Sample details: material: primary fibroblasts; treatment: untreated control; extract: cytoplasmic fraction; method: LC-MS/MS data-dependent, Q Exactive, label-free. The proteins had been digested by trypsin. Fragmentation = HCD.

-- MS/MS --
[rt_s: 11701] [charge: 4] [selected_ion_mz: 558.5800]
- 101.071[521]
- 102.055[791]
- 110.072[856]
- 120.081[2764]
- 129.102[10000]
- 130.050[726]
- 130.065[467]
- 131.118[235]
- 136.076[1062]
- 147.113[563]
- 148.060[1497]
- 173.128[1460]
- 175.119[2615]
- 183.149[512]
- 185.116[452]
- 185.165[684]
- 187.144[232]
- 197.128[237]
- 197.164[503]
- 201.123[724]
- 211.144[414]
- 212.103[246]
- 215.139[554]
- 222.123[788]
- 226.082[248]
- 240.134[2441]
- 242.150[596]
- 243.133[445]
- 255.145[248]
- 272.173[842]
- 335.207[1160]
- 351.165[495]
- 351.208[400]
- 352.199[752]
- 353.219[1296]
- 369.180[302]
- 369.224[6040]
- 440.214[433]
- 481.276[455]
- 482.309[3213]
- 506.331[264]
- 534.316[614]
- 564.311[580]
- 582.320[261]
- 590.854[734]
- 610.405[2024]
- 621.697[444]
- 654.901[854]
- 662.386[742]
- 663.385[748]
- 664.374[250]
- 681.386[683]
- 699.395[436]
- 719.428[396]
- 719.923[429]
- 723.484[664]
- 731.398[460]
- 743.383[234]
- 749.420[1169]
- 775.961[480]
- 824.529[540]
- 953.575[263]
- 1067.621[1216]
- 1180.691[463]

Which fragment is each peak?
{"101.07": "Imm-Q", "102.06": "Imm-E", "173.13": "internal TV-CO", "175.12": "y1", "183.15": "internal LP-CO", "185.12": "y3 2+", "187.14": "internal TL-CO", "197.13": "internal TL-H2O", "201.12": "internal TV", "211.14": "internal LP", "215.14": "internal TL", "222.12": "b2-H2O", "240.13": "b2", "242.15": "internal LQ", "243.13": "internal LE", "255.15": "y2-NH3", "272.17": "y2", "335.21": "b3-H2O", "351.21": "b9 3+", "352.20": "y3-NH3", "353.22": "b3", "369.22": "y3", "481.28": "b4", "482.31": "y4", "534.32": "y9 2+", "564.31": "b5-H2O", "582.32": "b5", "590.85": "y10 2+", "610.41": "y5", "621.70": "b16 3+", "654.90": "y11 2+", "663.39": "b6-H2O", "664.37": "b6-NH3", "681.39": "b6", "719.43": "y12 2+", "719.92": "y12 2+ iso1", "723.48": "y6", "775.96": "y13 2+", "824.53": "y7", "953.58": "y8", "1067.62": "y9", "1180.69": "y10"}

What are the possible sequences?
{"(pyro)-QKLQTVLEKINETLKLPPR": "fairly confident"}

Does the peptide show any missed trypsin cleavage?
No cut occurred after K2, K9 and K15, so the count is 3.

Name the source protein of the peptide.
Alpha-parvin (PARVA, Q9NVD7), residues 155 to 173.

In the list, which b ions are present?
b2, b3, b4, b5, b6, b9 and b16.